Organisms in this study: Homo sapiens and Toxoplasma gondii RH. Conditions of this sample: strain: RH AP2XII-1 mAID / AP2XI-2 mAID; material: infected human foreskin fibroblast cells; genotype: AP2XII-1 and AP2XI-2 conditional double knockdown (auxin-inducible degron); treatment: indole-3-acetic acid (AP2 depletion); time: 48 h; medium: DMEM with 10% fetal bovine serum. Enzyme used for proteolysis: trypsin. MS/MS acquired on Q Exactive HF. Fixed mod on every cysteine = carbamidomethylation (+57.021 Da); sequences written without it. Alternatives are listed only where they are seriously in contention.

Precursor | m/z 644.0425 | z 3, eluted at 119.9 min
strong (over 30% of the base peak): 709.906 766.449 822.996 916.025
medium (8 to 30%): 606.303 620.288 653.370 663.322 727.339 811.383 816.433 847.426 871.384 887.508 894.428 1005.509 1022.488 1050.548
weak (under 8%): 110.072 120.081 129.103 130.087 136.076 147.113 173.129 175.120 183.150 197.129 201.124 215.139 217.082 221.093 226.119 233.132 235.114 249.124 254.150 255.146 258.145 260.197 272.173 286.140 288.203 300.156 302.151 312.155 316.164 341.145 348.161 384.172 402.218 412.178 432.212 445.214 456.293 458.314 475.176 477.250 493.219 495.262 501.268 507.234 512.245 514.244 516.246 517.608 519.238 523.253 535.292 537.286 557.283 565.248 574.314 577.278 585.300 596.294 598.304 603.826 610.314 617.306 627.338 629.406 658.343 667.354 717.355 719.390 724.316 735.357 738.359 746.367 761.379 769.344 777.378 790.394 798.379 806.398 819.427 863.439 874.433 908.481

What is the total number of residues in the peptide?
A total of 17 residues.

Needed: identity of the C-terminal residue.
Arginine [R].

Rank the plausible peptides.
VGELLLVRPHPIVACTR
Estimated confidence: almost certain, 99%
Runners-up: none found

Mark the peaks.
110.07 (imm H), 129.10 (a_2), 175.12 (y_1), 258.15 (a_3), 286.14 (b_3), 300.16 (int. GEL), 477.25 (y_8 2+), 507.23 (y_4), 603.83 (y_10 2+), 606.30 (y_5), 653.37 (y_11 2+), 709.91 (y_12 2+), 719.39 (y_6), 766.45 (y_13 2+), 816.43 (y_7), 823.00 (y_14 2+), 887.51 (y_15 2+), 916.03 (y_16 2+), 1050.55 (y_9)

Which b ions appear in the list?
b3.